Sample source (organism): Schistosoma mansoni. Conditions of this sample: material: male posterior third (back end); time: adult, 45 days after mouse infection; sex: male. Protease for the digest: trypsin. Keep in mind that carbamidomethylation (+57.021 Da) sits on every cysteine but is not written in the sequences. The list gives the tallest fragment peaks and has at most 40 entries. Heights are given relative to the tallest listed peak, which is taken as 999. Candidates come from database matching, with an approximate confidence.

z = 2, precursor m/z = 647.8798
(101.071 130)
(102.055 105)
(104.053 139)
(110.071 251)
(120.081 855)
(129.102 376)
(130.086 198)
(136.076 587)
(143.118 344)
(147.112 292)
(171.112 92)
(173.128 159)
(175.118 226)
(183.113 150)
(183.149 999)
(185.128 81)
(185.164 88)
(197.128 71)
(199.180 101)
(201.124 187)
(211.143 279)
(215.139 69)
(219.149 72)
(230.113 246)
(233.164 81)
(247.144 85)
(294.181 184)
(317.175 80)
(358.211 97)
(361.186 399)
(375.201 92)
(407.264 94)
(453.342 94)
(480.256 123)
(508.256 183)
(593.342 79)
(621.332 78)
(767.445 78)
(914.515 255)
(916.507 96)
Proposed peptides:
* GLPIFVNFIFK, 0.99
PTMs: none; Formula: C67H99N13O13; Theoretical neutral mass: 1293.7485 Da; Precursor error: -2.7 ppm; Matched intensity: 43%; From protein: Nucleolar protein 12 (G4VSL0); Residues whose order the peaks leave open: G1-L2, P3-I4, V6-F8
Marked peaks: immonium F 120.081 | y1-H2O 129.102 | y1-NH3 130.086 | a2 143.118 | y1 147.112 | b2 171.112 | y2 294.181 | internal-PIF 358.211 | internal-FVN 361.186 | internal-NFI 375.201 | y3 407.264 | internal-FVNF 508.256 | y6 767.445 | y7 914.515